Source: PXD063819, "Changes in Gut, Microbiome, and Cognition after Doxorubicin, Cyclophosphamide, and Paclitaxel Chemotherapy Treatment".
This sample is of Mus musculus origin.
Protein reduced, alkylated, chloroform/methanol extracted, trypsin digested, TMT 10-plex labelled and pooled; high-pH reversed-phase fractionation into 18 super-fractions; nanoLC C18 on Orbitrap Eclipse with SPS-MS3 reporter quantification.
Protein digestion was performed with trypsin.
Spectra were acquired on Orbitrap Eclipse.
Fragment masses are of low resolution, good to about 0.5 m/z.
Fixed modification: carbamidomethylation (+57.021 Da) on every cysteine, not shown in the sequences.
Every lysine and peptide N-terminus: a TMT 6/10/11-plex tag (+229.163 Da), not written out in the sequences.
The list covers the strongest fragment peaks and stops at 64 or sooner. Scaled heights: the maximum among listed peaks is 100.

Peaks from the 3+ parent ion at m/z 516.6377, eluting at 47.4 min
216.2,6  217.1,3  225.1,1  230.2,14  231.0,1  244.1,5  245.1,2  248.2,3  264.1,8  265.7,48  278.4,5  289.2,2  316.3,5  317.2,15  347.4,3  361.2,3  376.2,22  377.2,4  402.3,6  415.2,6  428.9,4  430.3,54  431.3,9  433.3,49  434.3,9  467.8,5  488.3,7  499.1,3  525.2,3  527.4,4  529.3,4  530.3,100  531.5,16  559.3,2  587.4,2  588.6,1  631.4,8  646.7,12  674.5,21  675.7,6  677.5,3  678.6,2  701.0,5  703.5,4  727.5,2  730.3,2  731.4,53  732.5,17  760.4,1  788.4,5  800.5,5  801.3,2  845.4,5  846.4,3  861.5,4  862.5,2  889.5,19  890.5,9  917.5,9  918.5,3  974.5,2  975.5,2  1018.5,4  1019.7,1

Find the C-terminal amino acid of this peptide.
Lysine (K).

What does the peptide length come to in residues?
A total of 10 residues.

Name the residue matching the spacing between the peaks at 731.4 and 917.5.
The separation is 186.1, consistent with tryptophan (W) at residue mass 186.1.

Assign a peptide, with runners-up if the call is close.
SLPFGWTPGK (prob. 0.99)

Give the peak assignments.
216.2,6 [unassigned]  217.1,3 [unassigned]  225.1,1 [unassigned]  230.2,14 [unassigned]  231.0,1 [unassigned]  244.1,5 [unassigned]  245.1,2 [unassigned]  248.2,3 [unassigned]  264.1,8 [unassigned]  265.7,48 [y3++]  278.4,5 [unassigned]  289.2,2 [a1]  316.3,5 [y4++]  317.2,15 [b1]  347.4,3 [unassigned]  361.2,3 [unassigned]  376.2,22 [y1]  377.2,4 [y1 13C]  402.3,6 [a2]  415.2,6 [unassigned]  428.9,4 [unassigned]  430.3,54 [b2]  431.3,9 [b2 13C]  433.3,49 [y2]  434.3,9 [y2 13C]  467.8,5 [unassigned]  488.3,7 [unassigned]  499.1,3 [unassigned]  525.2,3 [unassigned]  527.4,4 [b3]  529.3,4 [unassigned]  530.3,100 [y3]  531.5,16 [y3 13C]  559.3,2 [unassigned]  587.4,2 [unassigned]  588.6,1 [unassigned]  631.4,8 [y4]  646.7,12 [unassigned]  674.5,21 [b4]  675.7,6 [unassigned]  677.5,3 [unassigned]  678.6,2 [unassigned]  701.0,5 [unassigned]  703.5,4 [unassigned]  727.5,2 [unassigned]  730.3,2 [unassigned]  731.4,53 [b5]  732.5,17 [b5 13C]  760.4,1 [unassigned]  788.4,5 [unassigned]  800.5,5 [y5-NH3]  801.3,2 [y5-NH3 13C]  845.4,5 [unassigned]  846.4,3 [unassigned]  861.5,4 [unassigned]  862.5,2 [unassigned]  889.5,19 [unassigned]  890.5,9 [unassigned]  917.5,9 [b6]  918.5,3 [b6 13C]  974.5,2 [unassigned]  975.5,2 [unassigned]  1018.5,4 [b7]  1019.7,1 [unassigned]

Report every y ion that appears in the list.
y1, y2, y3 and y4.

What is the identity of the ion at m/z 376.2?
m/z 376.2 represents y1, namely the last residue (K), charge 1+.

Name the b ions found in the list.
b1, b2, b3, b4, b5, b6 and b7.